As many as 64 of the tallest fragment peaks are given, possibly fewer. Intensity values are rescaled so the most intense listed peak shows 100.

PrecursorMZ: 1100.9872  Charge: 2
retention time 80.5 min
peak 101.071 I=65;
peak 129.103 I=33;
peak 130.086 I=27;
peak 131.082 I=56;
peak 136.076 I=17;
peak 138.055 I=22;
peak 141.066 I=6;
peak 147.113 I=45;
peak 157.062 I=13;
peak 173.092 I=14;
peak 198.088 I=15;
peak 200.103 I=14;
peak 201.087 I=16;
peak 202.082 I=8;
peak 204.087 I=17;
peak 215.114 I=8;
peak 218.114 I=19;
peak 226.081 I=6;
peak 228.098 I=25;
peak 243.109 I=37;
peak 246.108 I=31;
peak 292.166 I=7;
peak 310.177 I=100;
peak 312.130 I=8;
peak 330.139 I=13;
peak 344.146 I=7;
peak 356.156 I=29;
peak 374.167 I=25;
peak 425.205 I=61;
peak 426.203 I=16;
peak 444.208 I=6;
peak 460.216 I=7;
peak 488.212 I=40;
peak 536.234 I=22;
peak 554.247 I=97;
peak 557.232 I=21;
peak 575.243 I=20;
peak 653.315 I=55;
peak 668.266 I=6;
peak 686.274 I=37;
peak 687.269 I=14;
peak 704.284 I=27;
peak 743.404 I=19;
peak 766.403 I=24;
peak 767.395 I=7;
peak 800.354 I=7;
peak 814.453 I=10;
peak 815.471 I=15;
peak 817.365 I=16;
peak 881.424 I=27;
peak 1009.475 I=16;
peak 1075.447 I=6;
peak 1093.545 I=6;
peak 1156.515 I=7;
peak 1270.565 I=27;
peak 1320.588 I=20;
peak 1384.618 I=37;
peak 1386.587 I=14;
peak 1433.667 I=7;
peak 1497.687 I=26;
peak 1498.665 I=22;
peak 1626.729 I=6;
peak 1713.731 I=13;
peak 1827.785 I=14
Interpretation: (cam)-TSQNSELNNM(ox)QDLVEDYK
Match confidence: moderate
Assigned peaks: immonium Q 101.071 | y1-H2O 129.103 | y1-NH3 130.086 | a1 131.082 | immonium Y 136.076 | y1 147.113 | internal-NS 202.082 | internal-QN-CO 215.114 | a2 218.114 | b2-H2O 228.098 | internal-QN 243.109 | b2 246.108 | y2-H2O 292.166 | y2 310.177 | internal-SQN-H2O 312.130 | internal-SQN 330.139 | internal-VED 344.146 | b3-H2O 356.156 | b3 374.167 | y3 425.205 | internal-NSEL 444.208 | a4 460.216 | b4 488.212 | y4-H2O 536.234 | y4 554.247 | b5-H2O 557.232 | b5 575.243 | y5 653.315 | b6-H2O 686.274 | b6-NH3 687.269 | b6 704.284 | y6 766.403 | b7-NH3 800.354 | b7 817.365 | y7 881.424 | y8 1009.475 | y9 1156.515 | y10 1270.565 | y11 1384.618 | y12 1497.687 | y13 1626.729 | y15 1827.785

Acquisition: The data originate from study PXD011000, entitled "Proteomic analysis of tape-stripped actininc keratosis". The sample derives from Homo sapiens. Sample details: material: skin stratum corneum (tape strip); clinical group: normal skin. Cleavage enzyme: trypsin. Peptides were fragmented with HCD and the spectra were recorded on Q Exactive.